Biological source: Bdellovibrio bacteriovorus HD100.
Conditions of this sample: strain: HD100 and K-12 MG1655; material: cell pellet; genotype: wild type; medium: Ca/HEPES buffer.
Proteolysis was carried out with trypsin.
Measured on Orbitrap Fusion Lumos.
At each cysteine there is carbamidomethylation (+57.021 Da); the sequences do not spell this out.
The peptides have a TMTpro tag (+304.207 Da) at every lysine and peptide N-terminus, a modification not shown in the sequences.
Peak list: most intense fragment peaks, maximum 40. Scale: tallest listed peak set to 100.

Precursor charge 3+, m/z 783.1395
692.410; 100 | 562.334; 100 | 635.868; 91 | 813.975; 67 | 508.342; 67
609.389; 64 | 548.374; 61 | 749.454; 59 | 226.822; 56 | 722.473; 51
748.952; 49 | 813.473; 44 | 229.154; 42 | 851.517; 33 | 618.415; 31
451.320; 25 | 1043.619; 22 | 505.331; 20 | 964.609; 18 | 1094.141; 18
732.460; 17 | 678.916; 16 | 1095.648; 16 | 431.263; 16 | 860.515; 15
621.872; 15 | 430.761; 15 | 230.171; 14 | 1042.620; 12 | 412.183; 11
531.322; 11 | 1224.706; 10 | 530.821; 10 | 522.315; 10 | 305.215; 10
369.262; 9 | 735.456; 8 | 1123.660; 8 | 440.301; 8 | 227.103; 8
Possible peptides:
1. KAAEDFLLELTGK (prob. 99%)
Formula: C89[13C]21H182N18[15N]6O30; Calculated mass: 2346.3980 Da; Backbone bonds with an ion: 10 of 12; From protein: Capsular polysaccharide synthesis enzyme Cap5F (capF, Q6MME1); Protein positions: 108-120; Residues whose order the peaks leave open: E4-D5
Labelled peaks: 305.215 (intact tag), 369.262 (b1(2+)), 440.301 (b3(2+)), 451.320 (y1), 508.342 (y2), 562.334 (b5(2+)), 609.389 (y3), 635.868 (b6(2+)), 692.410 (b7(2+)), 722.473 (y4), 748.952 (b8(2+)), 749.454 (b8(2+) iso1), 813.473 (b9(2+)), 813.975 (b9(2+) iso1), 851.517 (y5), 964.609 (y6), 1123.660 (b5)